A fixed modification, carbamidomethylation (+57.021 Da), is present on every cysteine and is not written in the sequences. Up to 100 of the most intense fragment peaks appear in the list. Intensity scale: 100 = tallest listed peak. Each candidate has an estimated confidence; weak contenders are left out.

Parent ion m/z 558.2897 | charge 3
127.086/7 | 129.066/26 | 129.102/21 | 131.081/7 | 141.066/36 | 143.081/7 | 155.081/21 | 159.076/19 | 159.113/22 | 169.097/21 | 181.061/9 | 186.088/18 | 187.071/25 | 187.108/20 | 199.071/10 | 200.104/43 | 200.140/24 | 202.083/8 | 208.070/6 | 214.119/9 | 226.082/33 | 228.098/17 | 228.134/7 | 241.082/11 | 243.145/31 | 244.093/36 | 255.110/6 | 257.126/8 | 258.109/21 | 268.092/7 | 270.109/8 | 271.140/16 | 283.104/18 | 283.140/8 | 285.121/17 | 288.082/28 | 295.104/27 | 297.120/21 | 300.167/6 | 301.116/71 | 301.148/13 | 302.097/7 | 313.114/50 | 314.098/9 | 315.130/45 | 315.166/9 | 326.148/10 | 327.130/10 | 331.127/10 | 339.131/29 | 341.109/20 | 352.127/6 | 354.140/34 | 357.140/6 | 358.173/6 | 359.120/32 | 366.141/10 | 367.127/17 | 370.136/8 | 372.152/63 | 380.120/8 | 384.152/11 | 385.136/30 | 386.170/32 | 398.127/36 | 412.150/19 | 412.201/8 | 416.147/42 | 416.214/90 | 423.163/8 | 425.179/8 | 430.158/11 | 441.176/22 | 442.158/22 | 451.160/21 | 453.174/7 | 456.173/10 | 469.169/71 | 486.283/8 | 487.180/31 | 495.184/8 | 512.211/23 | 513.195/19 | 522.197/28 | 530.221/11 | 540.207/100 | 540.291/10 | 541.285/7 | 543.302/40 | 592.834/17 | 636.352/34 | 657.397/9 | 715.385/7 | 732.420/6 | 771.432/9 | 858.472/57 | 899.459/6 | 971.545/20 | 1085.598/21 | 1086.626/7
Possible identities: {"ENSASVNLSNLKPGDK": 0.99}
PTMs: none; Molecular formula: C69H117N21O27; Mass error: +2.7 ppm; Intensity explained: 26%; Backbone bonds with an ion: 10 of 15; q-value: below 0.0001; Protein match: Major biofilm matrix component (tasA, P54507); Location: 50-65; Precursor neutral mass: 1671.847 Da; Residues whose order the peaks leave open: E1-N2, L11-K12, P13-K16
Fragment assignments:
129.10 → y1-H2O
226.08 → b2-H2O
244.09 → b2
270.11 → int(PGD)
301.15 → y3-H2O
313.11 → b3-H2O
314.10 → b3-NH3
315.17 → int(NLS)
331.13 → b3
384.15 → b4-H2O
385.14 → b4-NH3
416.21 → y4
486.28 → y9^2
543.30 → y10^2
592.83 → y11^2
636.35 → y12^2
657.40 → y6
715.39 → y14^2
771.43 → y7
858.47 → y8
971.55 → y9
1085.60 → y10

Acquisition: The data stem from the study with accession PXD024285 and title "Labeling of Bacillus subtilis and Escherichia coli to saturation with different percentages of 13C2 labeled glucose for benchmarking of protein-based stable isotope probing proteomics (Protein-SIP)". Species in the dataset: Escherichia coli and Bacillus subtilis subsp. subtilis 6051-HGW. Sample conditions: strain: ATCC 6051; material: cells; medium: Bacillus minimal medium with glucose; treatment: glucose-2-13C labeling; dose: 0% 13C2 glucose (natural abundance). Peptides were generated by digestion with trypsin. Peptides were fragmented with HCD and the spectra were recorded on Q Exactive Plus.